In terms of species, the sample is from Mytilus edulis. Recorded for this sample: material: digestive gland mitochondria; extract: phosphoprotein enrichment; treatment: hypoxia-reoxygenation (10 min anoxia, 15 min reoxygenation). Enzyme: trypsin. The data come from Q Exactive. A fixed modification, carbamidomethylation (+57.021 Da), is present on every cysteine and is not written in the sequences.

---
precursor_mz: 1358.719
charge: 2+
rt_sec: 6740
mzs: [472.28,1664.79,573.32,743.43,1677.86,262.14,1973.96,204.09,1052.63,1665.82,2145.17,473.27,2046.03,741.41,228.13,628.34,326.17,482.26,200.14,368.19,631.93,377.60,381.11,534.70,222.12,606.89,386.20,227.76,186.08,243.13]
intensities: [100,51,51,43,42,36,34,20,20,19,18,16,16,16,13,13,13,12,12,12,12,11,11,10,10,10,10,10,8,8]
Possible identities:
1. NISALELQAVHTEEEPLVAVTPIDK	0.90
Chemical formula: C120H198N30O41
Calculated monoisotopic mass: 2715.4331 Da
Share of listed intensity explained: 69%
Protein's organism: Mytilus edulis
Neutral mass: 2715.423 Da
Order not shown by the fragments: N1-I2, S3-A4, L5-E6, Q8-V10, H11-E15, P16-V18, A19-V20, P22-I23, D24-K25
Fragment ions:
| m/z | ion |
|---|---|
| 262.14 | y2+ |
| 472.28 | y4+ |
| 573.32 | y5+ |
| 743.43 | y7+ |
| 1052.63 | y10+ |
| 1677.86 | y15+ |
| 228.13 | b2+ |
| 386.20 | b4+ |
| 628.34 | b6+ |
| 741.41 | b7+ |
| 1664.79 | b15+ |
| 368.19 | b4-H2O+ |
| 482.26 | b5-NH3+ |
| 200.14 | a2+ |
| 243.13 | int LE |
| 326.17 | int PID |